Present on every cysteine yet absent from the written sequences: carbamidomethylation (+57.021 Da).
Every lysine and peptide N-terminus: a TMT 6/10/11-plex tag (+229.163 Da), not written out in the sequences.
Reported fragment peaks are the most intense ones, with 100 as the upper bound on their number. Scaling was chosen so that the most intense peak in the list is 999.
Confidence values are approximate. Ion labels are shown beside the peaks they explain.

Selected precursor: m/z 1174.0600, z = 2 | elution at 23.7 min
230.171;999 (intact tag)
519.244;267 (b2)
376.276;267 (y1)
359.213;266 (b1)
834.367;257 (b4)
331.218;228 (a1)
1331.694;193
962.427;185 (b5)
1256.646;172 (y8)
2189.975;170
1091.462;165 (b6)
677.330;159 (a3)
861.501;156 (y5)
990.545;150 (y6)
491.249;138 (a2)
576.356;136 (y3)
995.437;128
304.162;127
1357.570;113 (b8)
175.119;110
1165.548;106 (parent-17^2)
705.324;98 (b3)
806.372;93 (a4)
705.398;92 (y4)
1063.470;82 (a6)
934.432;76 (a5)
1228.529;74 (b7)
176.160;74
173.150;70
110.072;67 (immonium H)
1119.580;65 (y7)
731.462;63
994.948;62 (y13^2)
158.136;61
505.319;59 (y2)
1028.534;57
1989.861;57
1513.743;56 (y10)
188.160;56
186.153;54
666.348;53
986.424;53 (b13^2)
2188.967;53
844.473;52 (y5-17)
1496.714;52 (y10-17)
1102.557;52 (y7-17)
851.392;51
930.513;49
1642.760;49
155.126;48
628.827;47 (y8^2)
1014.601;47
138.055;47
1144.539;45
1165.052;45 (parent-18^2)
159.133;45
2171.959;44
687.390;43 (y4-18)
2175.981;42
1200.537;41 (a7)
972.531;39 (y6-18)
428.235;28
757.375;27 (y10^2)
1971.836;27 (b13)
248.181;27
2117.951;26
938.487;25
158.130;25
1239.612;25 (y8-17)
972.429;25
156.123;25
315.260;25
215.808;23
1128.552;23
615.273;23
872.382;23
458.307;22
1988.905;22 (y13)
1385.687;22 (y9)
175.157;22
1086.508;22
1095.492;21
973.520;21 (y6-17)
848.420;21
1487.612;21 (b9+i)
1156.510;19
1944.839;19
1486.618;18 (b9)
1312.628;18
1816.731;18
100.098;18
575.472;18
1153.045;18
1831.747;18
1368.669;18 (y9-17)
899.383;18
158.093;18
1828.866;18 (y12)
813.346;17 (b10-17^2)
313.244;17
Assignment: ECWEQEHEEREAEK (near certain, 99%)
Explained intensity: 69% | Bond coverage: 13 of 13 | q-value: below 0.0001 | Protein: Troponin I, slow skeletal muscle (Tnni1, Q9WUZ5) | Protein positions: 28-41

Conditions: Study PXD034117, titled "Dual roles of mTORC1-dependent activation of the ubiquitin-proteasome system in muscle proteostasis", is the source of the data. The sample comes from Mus musculus. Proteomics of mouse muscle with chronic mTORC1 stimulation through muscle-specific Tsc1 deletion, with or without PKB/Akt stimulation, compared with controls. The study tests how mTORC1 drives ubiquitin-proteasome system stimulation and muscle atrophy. The sample: material: skeletal muscle. Proteolysis: trypsin. MS instrument: Q Exactive HF.